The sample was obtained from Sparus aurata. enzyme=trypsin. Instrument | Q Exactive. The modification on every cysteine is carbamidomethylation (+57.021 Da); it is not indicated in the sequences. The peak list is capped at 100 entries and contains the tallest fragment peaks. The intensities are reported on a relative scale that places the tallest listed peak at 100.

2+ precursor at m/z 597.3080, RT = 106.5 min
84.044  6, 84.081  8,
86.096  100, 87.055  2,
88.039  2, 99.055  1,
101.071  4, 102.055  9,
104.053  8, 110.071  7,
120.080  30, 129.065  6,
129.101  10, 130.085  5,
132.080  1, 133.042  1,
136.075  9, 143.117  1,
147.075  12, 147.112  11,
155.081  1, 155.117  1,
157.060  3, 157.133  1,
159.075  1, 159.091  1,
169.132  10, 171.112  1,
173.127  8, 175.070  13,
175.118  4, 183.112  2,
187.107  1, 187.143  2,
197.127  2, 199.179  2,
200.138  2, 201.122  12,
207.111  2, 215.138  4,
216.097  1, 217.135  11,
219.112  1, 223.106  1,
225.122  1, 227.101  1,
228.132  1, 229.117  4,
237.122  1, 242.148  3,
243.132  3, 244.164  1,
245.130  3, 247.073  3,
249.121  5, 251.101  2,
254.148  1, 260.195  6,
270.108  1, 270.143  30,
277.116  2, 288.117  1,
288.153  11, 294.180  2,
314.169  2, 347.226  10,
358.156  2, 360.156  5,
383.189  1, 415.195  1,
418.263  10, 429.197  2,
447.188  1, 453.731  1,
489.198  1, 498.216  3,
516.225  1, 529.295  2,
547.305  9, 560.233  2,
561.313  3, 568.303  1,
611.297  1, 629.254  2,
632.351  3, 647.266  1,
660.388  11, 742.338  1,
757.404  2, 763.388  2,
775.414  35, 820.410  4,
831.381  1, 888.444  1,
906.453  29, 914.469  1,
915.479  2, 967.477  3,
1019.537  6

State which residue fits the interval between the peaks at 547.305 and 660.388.
Taking the difference yields 113.083, in agreement with leucine or isoleucine (L/I), residue mass 113.084.

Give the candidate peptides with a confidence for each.
1) SSLMDIEASLK [99%]

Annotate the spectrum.
imm(L/I) 86.096
y7 775.414
b3-H2O 270.143
y8 906.453
b2 175.070
internal SL 201.122
a2 147.075
y6 660.388
internal LM-CO 217.135
y1 147.112
b3 288.153
y3 347.226
y4 418.263
y1-H2O 129.101
y5 547.305
imm(E) 102.055
internal SL-CO 173.127
imm(K-NH3) 84.081
imm(M) 104.053
y9 1019.537
y2 260.195
imm(E-H2O) 84.044
y1-NH3 130.085
internal LMD 360.156
internal DI 229.117
internal IE-CO 215.138
b2-H2O 157.060
internal IE 243.132
internal LM 245.130
internal MD 247.073
internal DIEA 429.197
internal DIE 358.156
internal SL-H2O 183.112
y5-H2O 529.295
y7-H2O 757.404
internal IEA 314.169
imm(D) 88.039
internal MDIE 489.198
internal EAS-H2O 270.108
internal IE-H2O 225.122
internal EAS 288.117
y8-H2O 888.444
y8++ 453.731
internal AS 159.075
internal SLMD 447.188

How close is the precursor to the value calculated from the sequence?
The mass error is +0.4 ppm, as the calculated m/z is 597.3077.